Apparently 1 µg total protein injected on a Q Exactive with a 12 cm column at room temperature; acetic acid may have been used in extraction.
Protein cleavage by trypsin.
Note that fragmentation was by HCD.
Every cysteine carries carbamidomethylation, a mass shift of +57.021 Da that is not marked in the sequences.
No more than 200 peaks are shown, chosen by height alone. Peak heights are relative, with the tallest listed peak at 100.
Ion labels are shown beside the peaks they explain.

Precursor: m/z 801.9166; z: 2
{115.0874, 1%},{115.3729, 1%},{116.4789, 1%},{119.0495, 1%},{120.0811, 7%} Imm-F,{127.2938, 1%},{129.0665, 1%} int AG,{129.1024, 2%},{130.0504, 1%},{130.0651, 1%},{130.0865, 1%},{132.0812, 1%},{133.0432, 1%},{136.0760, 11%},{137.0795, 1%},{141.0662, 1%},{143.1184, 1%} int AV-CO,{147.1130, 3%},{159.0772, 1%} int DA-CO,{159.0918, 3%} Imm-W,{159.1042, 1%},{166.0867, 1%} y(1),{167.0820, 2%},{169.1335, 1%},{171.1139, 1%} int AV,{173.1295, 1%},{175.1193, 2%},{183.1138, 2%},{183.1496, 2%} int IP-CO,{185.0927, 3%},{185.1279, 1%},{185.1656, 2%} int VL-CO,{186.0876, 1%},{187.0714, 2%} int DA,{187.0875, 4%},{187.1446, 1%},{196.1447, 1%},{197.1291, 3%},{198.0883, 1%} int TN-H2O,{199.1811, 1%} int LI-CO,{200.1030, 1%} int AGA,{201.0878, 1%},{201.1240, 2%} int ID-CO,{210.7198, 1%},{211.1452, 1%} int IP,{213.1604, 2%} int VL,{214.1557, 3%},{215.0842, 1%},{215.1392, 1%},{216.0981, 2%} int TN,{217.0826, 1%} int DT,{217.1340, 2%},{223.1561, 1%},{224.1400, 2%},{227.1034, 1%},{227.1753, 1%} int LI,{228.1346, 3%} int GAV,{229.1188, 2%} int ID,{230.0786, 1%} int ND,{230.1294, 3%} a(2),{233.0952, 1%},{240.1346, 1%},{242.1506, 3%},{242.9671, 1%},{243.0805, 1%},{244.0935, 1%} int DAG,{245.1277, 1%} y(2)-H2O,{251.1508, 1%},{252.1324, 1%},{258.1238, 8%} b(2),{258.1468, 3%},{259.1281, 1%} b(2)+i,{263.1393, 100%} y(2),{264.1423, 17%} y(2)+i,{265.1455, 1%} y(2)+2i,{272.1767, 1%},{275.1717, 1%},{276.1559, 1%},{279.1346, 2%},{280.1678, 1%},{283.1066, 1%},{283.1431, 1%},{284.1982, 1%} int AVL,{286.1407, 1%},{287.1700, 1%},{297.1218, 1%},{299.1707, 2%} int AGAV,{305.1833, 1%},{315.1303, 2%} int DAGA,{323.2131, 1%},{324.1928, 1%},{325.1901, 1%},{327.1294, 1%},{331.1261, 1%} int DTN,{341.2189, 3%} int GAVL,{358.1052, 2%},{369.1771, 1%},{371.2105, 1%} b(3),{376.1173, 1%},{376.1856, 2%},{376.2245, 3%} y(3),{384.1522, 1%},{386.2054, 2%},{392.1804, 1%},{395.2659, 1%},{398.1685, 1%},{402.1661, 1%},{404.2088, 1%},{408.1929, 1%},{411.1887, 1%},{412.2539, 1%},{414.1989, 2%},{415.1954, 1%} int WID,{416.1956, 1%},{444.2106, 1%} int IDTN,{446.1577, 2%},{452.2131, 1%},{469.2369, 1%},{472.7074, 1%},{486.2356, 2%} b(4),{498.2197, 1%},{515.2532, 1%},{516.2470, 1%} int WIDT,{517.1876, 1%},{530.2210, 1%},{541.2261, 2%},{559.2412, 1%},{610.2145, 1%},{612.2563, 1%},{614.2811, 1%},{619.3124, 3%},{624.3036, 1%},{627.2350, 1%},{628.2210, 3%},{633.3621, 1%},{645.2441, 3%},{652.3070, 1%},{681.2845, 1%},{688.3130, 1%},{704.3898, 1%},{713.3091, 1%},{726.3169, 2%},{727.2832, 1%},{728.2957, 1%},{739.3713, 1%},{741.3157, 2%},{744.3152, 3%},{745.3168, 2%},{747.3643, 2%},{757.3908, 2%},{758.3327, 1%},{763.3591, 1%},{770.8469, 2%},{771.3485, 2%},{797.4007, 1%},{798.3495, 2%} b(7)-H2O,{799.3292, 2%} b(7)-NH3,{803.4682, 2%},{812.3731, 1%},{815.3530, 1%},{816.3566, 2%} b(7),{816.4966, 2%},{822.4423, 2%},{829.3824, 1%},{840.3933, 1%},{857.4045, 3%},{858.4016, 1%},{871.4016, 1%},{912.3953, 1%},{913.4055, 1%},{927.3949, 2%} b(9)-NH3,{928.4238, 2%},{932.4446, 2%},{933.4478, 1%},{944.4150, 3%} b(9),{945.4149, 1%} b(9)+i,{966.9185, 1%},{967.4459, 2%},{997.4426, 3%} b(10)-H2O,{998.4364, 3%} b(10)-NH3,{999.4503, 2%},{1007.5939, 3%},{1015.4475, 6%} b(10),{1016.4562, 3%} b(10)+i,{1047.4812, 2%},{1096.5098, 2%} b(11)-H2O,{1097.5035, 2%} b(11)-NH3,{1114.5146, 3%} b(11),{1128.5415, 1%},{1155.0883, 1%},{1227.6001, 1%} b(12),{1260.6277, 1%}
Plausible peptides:
* AWIDTNDAGAVLIPF - 99%
Modified residues: none; Error: +6.0 ppm; Intensity explained: 53%; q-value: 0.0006; Measured neutral mass: 1601.819 Da